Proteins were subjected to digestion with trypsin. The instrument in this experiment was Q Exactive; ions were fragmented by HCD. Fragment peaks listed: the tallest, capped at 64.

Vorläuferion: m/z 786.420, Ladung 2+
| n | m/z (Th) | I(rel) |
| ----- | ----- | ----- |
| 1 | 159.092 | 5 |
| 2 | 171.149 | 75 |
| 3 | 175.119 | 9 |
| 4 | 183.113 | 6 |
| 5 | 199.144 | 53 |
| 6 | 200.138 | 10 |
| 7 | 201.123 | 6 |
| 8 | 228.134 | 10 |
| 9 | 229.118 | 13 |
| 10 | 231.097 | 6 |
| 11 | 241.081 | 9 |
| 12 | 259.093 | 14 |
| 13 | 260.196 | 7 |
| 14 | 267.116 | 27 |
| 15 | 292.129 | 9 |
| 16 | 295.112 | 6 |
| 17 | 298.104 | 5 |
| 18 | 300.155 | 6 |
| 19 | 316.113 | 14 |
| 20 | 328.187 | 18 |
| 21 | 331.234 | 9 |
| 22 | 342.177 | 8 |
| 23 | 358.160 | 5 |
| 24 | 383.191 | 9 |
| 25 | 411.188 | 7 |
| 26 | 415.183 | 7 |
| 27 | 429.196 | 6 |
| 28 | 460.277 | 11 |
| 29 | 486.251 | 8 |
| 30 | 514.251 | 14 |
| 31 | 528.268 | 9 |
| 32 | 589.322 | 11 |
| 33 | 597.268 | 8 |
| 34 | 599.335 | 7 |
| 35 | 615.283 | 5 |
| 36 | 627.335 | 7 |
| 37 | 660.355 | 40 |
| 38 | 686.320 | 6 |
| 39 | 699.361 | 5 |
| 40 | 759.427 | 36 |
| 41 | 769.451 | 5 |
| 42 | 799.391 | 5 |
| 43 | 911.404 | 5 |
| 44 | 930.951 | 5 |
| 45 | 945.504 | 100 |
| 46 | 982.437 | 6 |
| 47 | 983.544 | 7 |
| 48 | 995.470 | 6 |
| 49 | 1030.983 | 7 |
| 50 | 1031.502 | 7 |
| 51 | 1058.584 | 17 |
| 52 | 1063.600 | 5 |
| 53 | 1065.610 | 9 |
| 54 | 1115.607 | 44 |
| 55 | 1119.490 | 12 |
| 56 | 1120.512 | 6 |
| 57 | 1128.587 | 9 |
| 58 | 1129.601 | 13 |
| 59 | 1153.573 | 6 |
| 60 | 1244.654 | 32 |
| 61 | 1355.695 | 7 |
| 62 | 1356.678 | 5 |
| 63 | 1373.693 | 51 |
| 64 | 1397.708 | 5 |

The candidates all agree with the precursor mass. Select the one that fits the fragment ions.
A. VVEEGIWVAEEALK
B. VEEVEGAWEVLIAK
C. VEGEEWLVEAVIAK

Selected: A, VVEEGIWVAEEALK.

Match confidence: very strong, 99%
What each peak is:
ion	m/z
y2	260.196
y3	331.234
y4	460.277
y5	589.322
y6	660.355
y7	759.427
y8	945.504
y9	1058.584
y10	1115.607
y11	1244.654
y12	1373.693
b2	199.144
b3	328.187
b5	514.251
b6	627.335
y12-H2O	1355.695
y12-NH3	1356.678
a2	171.149
VE-CO internal	201.123
VE internal	229.118
EE-CO internal	231.097
EE-H2O internal	241.081
EE internal	259.093
EEG-H2O internal	298.104
EGI internal	300.155
EEG internal	316.113
VEE internal	358.160
VEEG internal	415.183
EEGI internal	429.196
immonium W	159.092